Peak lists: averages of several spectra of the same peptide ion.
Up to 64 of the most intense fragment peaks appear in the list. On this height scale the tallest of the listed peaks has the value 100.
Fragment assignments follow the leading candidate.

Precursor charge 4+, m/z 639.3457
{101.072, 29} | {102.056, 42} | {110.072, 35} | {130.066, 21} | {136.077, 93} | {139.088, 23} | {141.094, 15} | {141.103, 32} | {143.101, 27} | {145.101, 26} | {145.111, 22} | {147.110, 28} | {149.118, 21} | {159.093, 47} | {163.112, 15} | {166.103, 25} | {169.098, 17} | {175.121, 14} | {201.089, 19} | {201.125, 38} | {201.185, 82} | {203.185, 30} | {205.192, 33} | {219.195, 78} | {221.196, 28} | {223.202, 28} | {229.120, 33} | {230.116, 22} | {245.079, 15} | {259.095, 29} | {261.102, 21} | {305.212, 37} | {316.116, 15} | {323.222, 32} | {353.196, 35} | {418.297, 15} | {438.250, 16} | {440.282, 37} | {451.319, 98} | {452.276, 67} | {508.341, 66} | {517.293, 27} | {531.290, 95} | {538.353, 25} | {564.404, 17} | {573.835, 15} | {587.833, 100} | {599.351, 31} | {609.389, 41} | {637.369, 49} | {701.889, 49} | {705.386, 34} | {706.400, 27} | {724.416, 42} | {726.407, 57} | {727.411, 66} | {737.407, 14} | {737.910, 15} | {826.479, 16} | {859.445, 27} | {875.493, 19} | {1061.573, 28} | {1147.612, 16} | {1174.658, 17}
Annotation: 451.319 = y1, 508.341 = y2, 609.389 = y3, 724.416 = y4, 705.386 = b3, 353.196 = b3++, 875.493 = b5, 438.250 = b5++, 1061.573 = b6, 531.290 = b6++, 1174.658 = b7, 587.833 = b7++, 637.369 = b8++, 701.889 = b9++, 737.407 = b10++, 859.445 = b12++, 706.400 = y4-H2O, 316.116 = internal-AED, 102.056 = imm E, 159.093 = imm W, 305.212 = cleaved tag, 737.910 = b10++ M+1
Sequences that fit:
#1 [+304.2054]-REN[+0.9840]GLWIVEAEDIDTGK[+304.2054] (confidence 0.99)
Modifications: an iTRAQ 8-plex tag on the N-terminus, deamidation on N3 and an iTRAQ 8-plex tag on K17
Calculated mass: 2553.3536 Da
Explained intensity: 41%
Bonds covered: 12 of 16
Residues the ladder does not order: R1-N3, G4-L5, E11-D12

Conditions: The sample was obtained from Escherichia coli. Which fragmentation method? HCD.